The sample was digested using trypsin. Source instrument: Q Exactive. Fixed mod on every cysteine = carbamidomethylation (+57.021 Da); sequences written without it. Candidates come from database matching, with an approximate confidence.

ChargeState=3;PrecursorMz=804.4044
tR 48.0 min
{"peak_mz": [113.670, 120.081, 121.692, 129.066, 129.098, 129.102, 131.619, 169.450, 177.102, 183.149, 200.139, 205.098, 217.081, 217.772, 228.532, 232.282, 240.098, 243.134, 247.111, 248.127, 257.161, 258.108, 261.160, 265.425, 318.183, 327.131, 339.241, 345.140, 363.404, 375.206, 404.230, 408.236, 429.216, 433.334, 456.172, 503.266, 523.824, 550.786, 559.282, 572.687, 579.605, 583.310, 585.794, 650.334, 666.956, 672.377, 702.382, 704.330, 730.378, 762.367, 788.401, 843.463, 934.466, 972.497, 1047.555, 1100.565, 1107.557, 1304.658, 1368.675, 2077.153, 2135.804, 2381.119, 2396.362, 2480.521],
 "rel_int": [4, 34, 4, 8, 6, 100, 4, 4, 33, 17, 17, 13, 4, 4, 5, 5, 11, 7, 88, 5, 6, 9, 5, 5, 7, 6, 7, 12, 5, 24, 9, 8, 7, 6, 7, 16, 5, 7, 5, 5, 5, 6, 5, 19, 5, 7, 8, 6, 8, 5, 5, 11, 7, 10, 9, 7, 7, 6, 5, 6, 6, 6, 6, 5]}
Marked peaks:
- immonium F, 120.081
- a_2, 177.102
- b_2, 205.098
- y_2, 247.111
- int. GAK, 257.161
- int. LFG, 318.183
- int. EQS-18, 327.131
- int. PIK, 339.241
- int. EQS, 345.140
- y_3, 375.206
- int. FGAK, 404.230
- y_4-17, 429.216
- y_5, 503.266
- int. PIKED, 583.310
- y_6, 650.334
- b_6, 672.377
- int. PIKEDF, 730.378
- b_8, 934.466
- b_9, 1047.555
- y_10, 1107.557
- b_11, 1304.658
Proposed sequence: GFPIKEDFLEQSEQLFGAKPM
Probability: 90%
Elemental formula: C111H167N25O33S
Monoisotopic mass: 2410.1879 Da
Explained intensity: 47%
Cleavages seen: 9 of 20